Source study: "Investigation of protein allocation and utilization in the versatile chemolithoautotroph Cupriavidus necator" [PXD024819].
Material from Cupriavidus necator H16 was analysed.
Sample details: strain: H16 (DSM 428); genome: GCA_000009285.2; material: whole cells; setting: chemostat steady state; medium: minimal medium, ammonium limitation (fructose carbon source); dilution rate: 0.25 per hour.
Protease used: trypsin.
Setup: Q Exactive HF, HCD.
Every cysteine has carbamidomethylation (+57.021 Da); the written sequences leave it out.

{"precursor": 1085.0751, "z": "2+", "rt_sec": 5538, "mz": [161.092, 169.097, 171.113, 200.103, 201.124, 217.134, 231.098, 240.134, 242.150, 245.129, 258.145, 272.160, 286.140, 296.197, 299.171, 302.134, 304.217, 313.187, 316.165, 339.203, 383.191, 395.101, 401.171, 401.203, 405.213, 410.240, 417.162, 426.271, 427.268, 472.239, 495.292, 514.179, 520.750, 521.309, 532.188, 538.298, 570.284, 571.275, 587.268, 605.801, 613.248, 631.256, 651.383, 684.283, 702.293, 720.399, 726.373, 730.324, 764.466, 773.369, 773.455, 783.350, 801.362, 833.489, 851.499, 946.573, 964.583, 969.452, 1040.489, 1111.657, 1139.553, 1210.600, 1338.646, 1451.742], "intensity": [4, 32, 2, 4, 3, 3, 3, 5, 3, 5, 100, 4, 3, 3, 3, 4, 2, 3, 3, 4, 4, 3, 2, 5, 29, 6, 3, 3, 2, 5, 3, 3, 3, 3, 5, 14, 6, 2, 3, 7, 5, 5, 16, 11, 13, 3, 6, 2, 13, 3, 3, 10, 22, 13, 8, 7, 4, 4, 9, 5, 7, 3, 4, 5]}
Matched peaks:
ion	m/z
y2	161.092
internal-PA	169.097
b2	171.113
internal-AQ	200.103
internal-VT	201.124
internal-FP-CO	217.134
internal-TE	231.098
y3-H2O	240.134
internal-QL	242.150
internal-FP	245.129
y3	258.145
b3	272.160
internal-VAQ	299.171
internal-TEA	302.134
internal-AQL	313.187
internal-FPA	316.165
internal-VPAA	339.203
b4-H2O	383.191
b4	401.203
y4	405.213
internal-PAAVA	410.240
internal-TEAD	417.162
internal-AQLI	426.271
b5	472.239
internal-PAAVAQ	538.298
b6	587.268
b7-H2O	684.283
b7	702.293
a8	773.369
b8-H2O	783.350
b8	801.362
b10	969.452
b11	1040.489
y11-H2O	1111.657
b12	1139.553
b13	1210.600
b14	1338.646
b15	1451.742
Interpretation: AVTEADDVPAAVAQLISLFPAA, 99%
Mods: none; Calculated monoisotopic mass: 2168.1365 Da; Error: -0.4 ppm; Explained intensity: 72%; Bond coverage: 16 of 21; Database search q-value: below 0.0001; From protein: Thiamine monophosphate synthase (thiE, Q0KF30); Organism: Cupriavidus necator; Precursor neutral mass: 2168.136 Da